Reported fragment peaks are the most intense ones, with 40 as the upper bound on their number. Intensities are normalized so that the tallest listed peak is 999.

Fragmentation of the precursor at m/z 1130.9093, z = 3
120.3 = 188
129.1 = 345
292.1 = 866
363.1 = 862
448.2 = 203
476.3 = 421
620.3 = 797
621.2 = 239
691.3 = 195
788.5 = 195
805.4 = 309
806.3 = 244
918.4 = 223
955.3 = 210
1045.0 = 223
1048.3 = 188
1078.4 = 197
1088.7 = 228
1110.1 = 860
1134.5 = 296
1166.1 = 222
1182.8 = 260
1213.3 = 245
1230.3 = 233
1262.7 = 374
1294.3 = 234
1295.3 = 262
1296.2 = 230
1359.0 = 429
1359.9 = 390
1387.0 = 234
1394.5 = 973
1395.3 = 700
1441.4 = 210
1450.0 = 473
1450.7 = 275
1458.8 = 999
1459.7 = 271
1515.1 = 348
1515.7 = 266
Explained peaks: 620.3 is y5 | 691.3 is y6 | 805.4 is y7 | 918.4 is y8 | 1134.5 is y10 | 1262.7 is y11 | 1045.0 is y18(2+) | 1294.3 is y22(2+) | 1359.0 is y23(2+) | 1394.5 is y24(2+) | 1515.1 is y26(2+) | 292.1 is b3 | 363.1 is b4 | 476.3 is b5 | 129.1 is y1-H2O | 448.2 is a5 | 120.3 is immonium F | 621.2 is y5 isotope
Peptide candidates:
* SGFAIQAEEEQLRVQLDTIQSELNAPTQFK (probable)
PTMs: none; Formula: C148H236N40O51; Monoisotopic mass: 3389.7103 Da; Mass error: -1.3 ppm; Cleavages seen: 13 of 29; Measured neutral mass: 3389.706 Da

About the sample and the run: Origin (species): Xenopus laevis. Sample conditions: material: egg extract; extract: biotinylated H3.3 N-terminal tail peptide pull-down, streptavidin beads. The peptides come from proteins digested with trypsin. Fragment spectra were generated by HCD and measured on Orbitrap Fusion. Fragments were measured at unit resolution, so match them within 0.5 m/z.